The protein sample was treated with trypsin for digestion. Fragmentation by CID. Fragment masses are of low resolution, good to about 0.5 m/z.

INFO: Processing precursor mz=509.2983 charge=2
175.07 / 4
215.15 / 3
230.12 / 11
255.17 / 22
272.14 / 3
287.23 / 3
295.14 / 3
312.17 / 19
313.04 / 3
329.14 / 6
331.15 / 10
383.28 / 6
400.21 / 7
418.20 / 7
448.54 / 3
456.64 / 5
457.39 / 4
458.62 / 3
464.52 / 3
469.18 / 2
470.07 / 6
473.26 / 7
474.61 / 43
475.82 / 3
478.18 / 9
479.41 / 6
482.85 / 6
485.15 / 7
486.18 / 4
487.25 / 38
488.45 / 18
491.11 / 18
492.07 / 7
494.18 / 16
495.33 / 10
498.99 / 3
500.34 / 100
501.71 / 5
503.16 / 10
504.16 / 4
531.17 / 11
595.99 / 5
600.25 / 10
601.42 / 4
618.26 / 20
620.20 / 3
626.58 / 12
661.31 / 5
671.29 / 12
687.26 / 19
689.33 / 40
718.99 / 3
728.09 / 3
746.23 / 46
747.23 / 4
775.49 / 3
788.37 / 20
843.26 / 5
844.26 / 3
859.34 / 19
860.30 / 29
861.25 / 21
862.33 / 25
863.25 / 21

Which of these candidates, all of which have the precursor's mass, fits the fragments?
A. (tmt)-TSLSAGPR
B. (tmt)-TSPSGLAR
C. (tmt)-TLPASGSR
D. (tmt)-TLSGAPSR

Choice A ((tmt)-TSLSAGPR).

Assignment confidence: near certain
Fragment ions: {"175.07": "y1+", "272.14": "y2+", "312.17": "y3-NH3+", "329.14": "y3+", "331.15": "b1+", "418.20": "b2+", "469.18": "y5-H2O+", "487.25": "y5+", "500.34": "parent-H2O++", "503.16": "a3+", "531.17": "b3+", "600.25": "y6+", "601.42": "y6+ iso1", "618.26": "b4+", "661.31": "a5+", "671.29": "b5-H2O+", "687.26": "y7+", "689.33": "b5+", "746.23": "b6+", "747.23": "b6+ iso1"}